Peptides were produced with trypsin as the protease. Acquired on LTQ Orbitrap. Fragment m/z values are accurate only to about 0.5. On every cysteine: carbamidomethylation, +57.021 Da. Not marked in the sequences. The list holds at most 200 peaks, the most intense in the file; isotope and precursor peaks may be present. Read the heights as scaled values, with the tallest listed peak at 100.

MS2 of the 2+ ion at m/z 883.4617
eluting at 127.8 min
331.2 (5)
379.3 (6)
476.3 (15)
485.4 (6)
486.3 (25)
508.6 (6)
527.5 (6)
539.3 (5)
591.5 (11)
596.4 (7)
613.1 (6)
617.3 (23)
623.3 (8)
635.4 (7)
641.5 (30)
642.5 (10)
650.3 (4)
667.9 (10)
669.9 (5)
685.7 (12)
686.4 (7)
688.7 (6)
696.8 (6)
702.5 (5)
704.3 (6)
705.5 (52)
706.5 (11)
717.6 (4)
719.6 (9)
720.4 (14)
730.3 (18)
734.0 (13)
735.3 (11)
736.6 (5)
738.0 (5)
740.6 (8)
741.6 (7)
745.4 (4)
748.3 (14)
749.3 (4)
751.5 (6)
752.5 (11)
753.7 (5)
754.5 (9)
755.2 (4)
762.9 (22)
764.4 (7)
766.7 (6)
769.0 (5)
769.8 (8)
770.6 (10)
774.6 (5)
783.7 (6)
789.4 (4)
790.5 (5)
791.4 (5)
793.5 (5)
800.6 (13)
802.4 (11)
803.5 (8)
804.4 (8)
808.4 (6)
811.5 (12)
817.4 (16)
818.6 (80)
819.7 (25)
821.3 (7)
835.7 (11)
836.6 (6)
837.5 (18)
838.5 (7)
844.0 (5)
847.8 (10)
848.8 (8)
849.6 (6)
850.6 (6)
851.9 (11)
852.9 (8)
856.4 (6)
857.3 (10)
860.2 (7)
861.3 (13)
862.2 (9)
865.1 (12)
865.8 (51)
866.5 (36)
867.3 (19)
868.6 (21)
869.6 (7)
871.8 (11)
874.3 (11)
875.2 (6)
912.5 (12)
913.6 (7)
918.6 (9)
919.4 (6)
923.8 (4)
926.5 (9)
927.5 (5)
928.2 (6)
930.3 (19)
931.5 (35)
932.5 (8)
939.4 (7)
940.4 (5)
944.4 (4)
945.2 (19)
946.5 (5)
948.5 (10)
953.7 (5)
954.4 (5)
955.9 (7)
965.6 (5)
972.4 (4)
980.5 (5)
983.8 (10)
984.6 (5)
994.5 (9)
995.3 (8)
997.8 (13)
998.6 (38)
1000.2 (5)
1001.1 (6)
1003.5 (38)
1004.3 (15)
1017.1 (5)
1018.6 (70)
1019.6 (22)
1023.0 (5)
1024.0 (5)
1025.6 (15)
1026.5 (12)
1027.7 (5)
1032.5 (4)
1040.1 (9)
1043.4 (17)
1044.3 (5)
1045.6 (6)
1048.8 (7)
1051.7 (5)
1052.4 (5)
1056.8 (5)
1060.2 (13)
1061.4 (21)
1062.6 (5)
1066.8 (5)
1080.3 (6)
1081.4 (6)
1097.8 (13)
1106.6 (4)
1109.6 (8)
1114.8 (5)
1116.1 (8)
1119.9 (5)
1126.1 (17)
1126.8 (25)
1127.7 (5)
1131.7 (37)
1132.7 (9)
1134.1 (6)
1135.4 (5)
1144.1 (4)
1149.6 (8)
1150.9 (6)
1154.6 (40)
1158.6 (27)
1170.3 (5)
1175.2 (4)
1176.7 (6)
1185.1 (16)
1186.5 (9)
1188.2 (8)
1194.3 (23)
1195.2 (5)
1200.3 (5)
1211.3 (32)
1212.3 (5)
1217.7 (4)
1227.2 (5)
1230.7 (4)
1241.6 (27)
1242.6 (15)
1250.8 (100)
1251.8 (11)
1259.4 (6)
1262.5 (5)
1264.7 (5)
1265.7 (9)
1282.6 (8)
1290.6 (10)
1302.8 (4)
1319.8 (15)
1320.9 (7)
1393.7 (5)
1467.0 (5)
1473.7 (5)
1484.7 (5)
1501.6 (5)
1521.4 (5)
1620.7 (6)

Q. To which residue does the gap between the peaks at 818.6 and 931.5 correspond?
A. Between the peaks lies a gap of 112.9, matching leucine or isoleucine (L/I), for which the residue mass is 113.1.

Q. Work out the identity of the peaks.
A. 476.3 [y4] | 591.5 [y5 +D] | 705.5 [y6 +N] | 818.6 [y7 +L] | 931.5 [y8 +I] | 1018.6 [y9 +S] | 1131.7 [y10 +L] | 1319.8 [y12 +GM] | 734.0 [y13^2 +F] | 635.4 [b6] | 748.3 [b7 +L] | 948.5 [b9 +SI] | 1061.4 [b10 +L] | 1290.6 [b12 +ND] | 486.3 [b5-18] | 617.3 [b6-18] | 730.3 [b7-18] | 817.4 [b8-18] | 1158.6 [b11-17] | 1473.7 [b14-17] | 720.4 [a7] | 706.5 [y6+i] | 749.3 [b7+i] | 819.7 [y7+i] | 932.5 [y8+i] | 1019.6 [y9+i] | 1062.6 [b10+i] | 1132.7 [y10+i] | 1320.9 [y12+i]

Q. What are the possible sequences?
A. EGLFGMLSILNDSLTR
Estimated confidence: 0.99
Competing matches: none close

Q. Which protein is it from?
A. Cullin-associated NEDD8-dissociated protein 1 homolog (LAG2, Q92325), residues 323 to 338.

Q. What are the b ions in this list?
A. b6, b7, b9, b10 and b12.

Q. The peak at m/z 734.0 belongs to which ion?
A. mz=734.0; ion=y13^2; description=the last 13 residues (FGMLSILNDSLTR), charge 2+

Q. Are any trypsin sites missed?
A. Count: 0.